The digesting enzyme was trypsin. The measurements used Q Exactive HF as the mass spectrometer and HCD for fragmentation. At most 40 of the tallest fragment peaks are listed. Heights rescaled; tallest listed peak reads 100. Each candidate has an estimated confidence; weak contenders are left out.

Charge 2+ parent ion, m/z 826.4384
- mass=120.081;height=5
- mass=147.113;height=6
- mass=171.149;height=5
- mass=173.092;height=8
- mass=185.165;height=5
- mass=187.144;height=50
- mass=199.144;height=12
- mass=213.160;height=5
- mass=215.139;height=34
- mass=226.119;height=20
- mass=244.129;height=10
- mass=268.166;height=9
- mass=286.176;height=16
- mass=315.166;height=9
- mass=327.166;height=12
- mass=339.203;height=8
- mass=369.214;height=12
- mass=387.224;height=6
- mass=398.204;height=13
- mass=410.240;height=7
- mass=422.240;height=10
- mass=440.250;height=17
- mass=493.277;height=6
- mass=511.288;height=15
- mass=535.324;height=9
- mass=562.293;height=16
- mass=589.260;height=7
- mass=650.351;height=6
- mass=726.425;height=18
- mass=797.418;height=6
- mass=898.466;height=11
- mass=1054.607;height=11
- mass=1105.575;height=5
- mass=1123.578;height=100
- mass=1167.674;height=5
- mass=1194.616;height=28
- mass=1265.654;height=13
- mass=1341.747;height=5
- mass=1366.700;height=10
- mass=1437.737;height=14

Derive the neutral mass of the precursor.
Multiplying (m/z − 1.00728) by 2 gives a neutral mass of 1650.862 Da.

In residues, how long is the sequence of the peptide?
The peptide has 15 residues.

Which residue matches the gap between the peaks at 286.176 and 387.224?
Observed 101.048, residue mass 101.048, matched to threonine (T).

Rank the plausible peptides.
* TIATAAPQTFDQFLK [99%]

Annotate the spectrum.
mz,ion
147.11,y1
535.32,y4
650.35,y5
797.42,y6
898.47,y7
1123.58,y9
562.29,y9(2+)
1194.62,y10
1265.65,y11
1366.70,y12
1437.74,y13
215.14,b2
286.18,b3
387.22,b4
1105.58,y9-H2O
268.17,b3-H2O
369.21,b4-H2O
440.25,b5-H2O
511.29,b6-H2O
187.14,a2
173.09,int AT
226.12,int PQ
244.13,int ATA
315.17,int ATAA
327.17,int PQT
398.20,int APQT
589.26,int PQTFD
120.08,imm F

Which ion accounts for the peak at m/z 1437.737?
The signal at m/z 1437.737 is annotated y13: the last 13 residues (ATAAPQTFDQFLK), charge 1+.

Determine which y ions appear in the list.
y1, y4, y5, y6, y7, y9, y10, y11, y12 and y13.